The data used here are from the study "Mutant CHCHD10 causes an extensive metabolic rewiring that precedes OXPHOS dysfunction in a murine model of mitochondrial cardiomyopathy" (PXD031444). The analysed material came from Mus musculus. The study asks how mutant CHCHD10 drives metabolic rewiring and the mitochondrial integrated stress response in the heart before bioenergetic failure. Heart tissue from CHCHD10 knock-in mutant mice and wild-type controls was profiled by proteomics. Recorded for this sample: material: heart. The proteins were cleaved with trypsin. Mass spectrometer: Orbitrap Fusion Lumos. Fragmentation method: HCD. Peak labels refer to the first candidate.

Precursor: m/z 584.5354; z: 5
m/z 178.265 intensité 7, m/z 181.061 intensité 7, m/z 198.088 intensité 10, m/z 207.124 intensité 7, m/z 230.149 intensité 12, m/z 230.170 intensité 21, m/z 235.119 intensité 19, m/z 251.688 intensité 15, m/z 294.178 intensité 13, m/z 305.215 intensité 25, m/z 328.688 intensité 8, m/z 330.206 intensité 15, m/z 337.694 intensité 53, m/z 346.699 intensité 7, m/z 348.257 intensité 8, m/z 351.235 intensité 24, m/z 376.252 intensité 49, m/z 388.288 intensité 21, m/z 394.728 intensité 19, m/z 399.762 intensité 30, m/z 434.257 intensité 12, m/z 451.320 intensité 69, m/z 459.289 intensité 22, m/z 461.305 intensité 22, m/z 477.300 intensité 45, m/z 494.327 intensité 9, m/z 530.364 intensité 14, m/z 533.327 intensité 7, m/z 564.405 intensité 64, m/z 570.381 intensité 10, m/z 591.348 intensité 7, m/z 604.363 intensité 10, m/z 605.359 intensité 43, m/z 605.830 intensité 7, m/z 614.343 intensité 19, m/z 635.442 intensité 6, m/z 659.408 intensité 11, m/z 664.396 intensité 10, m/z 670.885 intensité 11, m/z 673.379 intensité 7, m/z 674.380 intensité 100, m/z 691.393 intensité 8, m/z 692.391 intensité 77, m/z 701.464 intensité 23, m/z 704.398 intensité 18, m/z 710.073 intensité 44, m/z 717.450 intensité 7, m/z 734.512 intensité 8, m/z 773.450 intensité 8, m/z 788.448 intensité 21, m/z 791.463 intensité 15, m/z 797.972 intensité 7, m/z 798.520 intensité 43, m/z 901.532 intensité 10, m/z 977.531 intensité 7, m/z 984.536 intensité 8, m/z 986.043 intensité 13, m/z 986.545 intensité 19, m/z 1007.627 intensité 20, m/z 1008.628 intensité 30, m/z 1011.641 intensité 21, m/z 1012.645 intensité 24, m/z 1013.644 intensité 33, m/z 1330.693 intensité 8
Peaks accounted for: 451.320 [y1 +K(tmtpro)], 564.405 [y2 +L], 701.464 [y3 +H], 351.235 [y3^2+], 798.520 [y4 +P], 399.762 [y4^2+], 614.343 [y8^2+], 670.885 [y9^2+ +I], 710.073 [y13^3+], 376.252 [b1 +(tmtpro)-A], 477.300 [b2 +T], 605.359 [b3 +Q], 692.391 [b4 +S], 791.463 [b5 +V], 605.830 [y8-NH3^2+], 459.289 [b2-H2O], 674.380 [b4-H2O], 773.450 [b5-H2O], 348.257 [a1], 664.396 [a4], 207.124 [int(PH-CO)], 235.119 [int(PH)], 530.364 [int(PK(tmtpro))], 659.408 [int(PK(tmtpro)E)], 691.393 [int(K(tmtpro)EE)], 788.448 [int(PK(tmtpro)EE)], 901.532 [int(PK(tmtpro)EEI)], 305.215 [intact tag]
Candidate sequences:
1. (tmtpro)-ATQSVPK(tmtpro)EEISNNNPHLK(tmtpro) [confident]
PTMs: a TMTpro tag on the N-terminus, a TMTpro tag on K7 and a TMTpro tag on K18
Theoretical neutral mass: 2917.6443 Da
Error: -1.3 ppm
Matched intensity: 61%
Backbone bonds with an ion: 11 of 17
Source protein: GrpE protein homolog 1, mitochondrial (Grpel1, Q99LP6)
Residues: 121-138
Species: Mus musculus
Measured neutral mass: 2917.641 Da
Order not fixed by the main ion series: P6-E9, S11-N14